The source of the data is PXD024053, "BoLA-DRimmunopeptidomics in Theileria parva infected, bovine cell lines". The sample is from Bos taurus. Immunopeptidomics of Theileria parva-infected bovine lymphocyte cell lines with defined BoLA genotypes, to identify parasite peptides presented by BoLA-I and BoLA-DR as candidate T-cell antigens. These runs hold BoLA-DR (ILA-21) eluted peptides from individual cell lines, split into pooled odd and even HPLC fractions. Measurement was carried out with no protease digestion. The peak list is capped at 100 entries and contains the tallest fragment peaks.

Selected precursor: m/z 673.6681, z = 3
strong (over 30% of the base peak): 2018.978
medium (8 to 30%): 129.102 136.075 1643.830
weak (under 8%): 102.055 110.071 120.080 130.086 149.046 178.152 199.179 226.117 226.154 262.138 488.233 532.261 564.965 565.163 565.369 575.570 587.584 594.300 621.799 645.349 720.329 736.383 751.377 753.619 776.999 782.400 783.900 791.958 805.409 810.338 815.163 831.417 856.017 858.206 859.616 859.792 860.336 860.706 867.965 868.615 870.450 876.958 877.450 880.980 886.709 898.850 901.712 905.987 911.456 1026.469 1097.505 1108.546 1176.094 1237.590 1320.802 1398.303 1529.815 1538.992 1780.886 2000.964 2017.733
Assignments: 532.261 y4, 645.349 y5, 782.400 y6, 911.456 y7, 1026.469 y8, 1097.505 y9, 736.383 b6, 1108.546 b10, 1237.590 b11, 1643.830 b14, 1780.886 b15, 805.409 b7-H2O, 2018.978 prec, 102.055 E immonium, 110.071 H immonium, 136.075 Y immonium
Interpretation: MRATYLSVADEHLRHYG, probability 0.99
Formula: C88H135N27O26S; Theoretical neutral mass: 2017.9792 Da; Protein match: Protein tweety homolog (TTYH2, A7YWH0); Location: 512-528; Species: Bos taurus